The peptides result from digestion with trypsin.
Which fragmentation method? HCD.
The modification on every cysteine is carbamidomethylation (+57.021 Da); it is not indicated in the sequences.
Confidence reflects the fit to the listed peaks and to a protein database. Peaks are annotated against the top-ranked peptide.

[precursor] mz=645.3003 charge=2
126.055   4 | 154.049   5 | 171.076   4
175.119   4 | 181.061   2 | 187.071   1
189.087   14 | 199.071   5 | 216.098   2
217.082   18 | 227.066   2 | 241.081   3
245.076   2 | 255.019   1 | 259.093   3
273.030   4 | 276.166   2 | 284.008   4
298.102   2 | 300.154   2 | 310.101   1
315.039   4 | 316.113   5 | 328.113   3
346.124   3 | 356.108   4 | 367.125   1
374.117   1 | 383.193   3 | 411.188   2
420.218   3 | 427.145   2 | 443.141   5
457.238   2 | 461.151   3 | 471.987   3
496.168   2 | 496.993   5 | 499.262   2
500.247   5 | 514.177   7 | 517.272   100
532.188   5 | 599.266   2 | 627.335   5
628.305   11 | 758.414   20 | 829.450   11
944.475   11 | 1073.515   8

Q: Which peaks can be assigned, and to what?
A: 175.119 (y_1), 276.166 (y_2), 420.218 (y_4), 517.272 (y_5), 758.414 (y_7), 829.450 (y_8), 944.475 (y_9), 1073.515 (y_10), 217.082 (b_2), 346.124 (b_3), 461.151 (b_4), 532.188 (b_5), 499.262 (y_5-H2O), 500.247 (y_5-NH3), 628.305 (y_6-NH3), 199.071 (b_2-H2O), 328.113 (b_3-H2O), 443.141 (b_4-H2O), 514.177 (b_5-H2O), 189.087 (a_2), 187.071 (internal-DA), 227.066 (internal-ED-H2O), 241.081 (internal-Q[+0.9840]E-H2O), 245.076 (internal-ED), 259.093 (internal-Q[+0.9840]E), 298.102 (internal-EDA-H2O), 300.154 (internal-DAL), 316.113 (internal-EDA), 356.108 (internal-Q[+0.9840]ED-H2O), 374.117 (internal-Q[+0.9840]ED)

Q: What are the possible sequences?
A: SQ[+0.9840]EDALQPGSTR
Confidence: 0.99
Could also be: none found

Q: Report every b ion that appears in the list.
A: b2, b3, b4 and b5.

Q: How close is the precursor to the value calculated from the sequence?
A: The error is -2.7 ppm, given a calculated m/z of 645.3020.

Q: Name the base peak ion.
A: The peak at m/z 517.272 is assigned to y_5, which represents the last 5 residues (PGSTR), charge 1+.

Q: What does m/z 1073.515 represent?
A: mz=1073.515; ion=y_10; description=the last 10 residues (EDALQPGSTR), charge 1+